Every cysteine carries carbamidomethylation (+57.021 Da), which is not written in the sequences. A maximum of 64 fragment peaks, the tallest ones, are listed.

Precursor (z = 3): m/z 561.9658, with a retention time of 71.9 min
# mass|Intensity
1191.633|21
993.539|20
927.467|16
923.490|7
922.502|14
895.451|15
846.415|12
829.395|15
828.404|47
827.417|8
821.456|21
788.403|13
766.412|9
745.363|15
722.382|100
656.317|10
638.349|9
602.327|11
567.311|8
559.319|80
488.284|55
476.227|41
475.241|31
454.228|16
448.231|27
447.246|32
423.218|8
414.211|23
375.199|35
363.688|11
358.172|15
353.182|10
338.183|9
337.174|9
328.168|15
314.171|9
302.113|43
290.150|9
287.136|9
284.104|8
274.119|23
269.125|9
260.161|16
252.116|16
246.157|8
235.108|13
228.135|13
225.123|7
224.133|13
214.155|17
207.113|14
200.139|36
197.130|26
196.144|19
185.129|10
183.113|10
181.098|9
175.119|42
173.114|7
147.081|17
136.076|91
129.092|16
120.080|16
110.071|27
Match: QLGGHPTATVYALAER
Posterior probability: 99%
Other candidates: nothing close
Modified residues: none | Monoisotopic mass: 1682.8740 Da | Precursor mass error: +0.9 ppm | Precursor neutral mass: 1682.876 Da | Termini: one end was not made by the enzyme
Identified fragments: y6 (722.382), immonium Y (136.076), y5 (559.319), y4 (488.284), y1 (175.119), b5-NH3 (476.227), y3 (375.199), b5-H2O (475.241), immonium H (110.071), y7 (821.456), y11 (1191.633), y9 (993.539), a2 (214.155), b8-NH3 (745.363), y3-NH3 (358.172), y8 (922.502), int(YA-CO) (207.113), int(YA) (235.108), int(LGG) (228.135), b9-NH3 (846.415), y6-NH3²⁺ (353.182), int(AL) (185.129), y2-NH3 (287.136), b7-H2O²⁺ (337.174), int(LAE) (314.171), b4-H2O (338.183), b9-H2O²⁺ (423.218), b2-NH3 (225.123)

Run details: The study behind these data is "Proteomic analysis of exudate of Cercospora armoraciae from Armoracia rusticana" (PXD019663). This one is from Cercospora armoraciae. This study characterises the proteins in droplet exudate produced by the horseradish leaf spot pathogen Cercospora armoraciae grown on potato dextrose agar, to explore the exudate's possible role in virulence. A single pooled exudate sample was analysed by shotgun proteomics, with no comparison groups. The sample: material: hyphal exudate droplets; medium: potato dextrose agar; time: 20 days growth. Peptides were generated by digestion with trypsin. MS instrument: Orbitrap Fusion Lumos.